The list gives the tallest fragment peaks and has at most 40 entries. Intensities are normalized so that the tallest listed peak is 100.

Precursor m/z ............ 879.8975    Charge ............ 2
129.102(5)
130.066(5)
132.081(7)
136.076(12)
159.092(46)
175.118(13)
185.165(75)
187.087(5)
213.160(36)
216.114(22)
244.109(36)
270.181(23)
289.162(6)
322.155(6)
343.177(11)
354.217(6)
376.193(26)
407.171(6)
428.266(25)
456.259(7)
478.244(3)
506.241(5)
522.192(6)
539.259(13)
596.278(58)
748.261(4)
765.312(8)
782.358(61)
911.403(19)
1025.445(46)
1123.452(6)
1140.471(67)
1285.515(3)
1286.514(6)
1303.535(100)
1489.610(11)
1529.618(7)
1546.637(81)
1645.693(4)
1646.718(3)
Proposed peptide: IVGWYDNEWGYSNR
Confidence: 0.99
Runners-up: nothing close
Modified residues: none; Share of listed intensity explained: 94%; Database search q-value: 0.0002; Organism: Frankia alni; Stretches of unproven order: none
Annotation:
175.118 → y1 +R
289.162 → y2 +N
376.193 → y3 +S
539.259 → y4 +Y
596.278 → y5 +G
782.358 → y6 +W
911.403 → y7 +E
1025.445 → y8 +N
1140.471 → y9 +D
1303.535 → y10 +Y
1489.610 → y11 +W
1546.637 → y12 +G
1645.693 → y13 +V
213.160 → b2 +IV
270.181 → b3 +G
456.259 → b4 +W
1123.452 → y9-NH3
1285.515 → y10-H2O
1286.514 → y10-NH3
1529.618 → y12-NH3
765.312 → y12-NH3++
185.165 → a2
428.266 → a4
216.114 → internal GW-CO
244.109 → internal GW
343.177 → internal VGW
407.171 → internal GWY
506.241 → internal VGWY
136.076 → imm Y
159.092 → imm W

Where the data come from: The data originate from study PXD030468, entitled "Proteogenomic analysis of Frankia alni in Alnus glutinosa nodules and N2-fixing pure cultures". Sample source (organism): Frankia alni. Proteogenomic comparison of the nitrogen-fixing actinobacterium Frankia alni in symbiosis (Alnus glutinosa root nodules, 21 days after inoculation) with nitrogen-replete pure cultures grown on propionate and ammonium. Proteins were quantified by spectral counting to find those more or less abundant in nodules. Sample details: strain: ACN14a. Digestion protease: trypsin. Instrument = Q Exactive HF.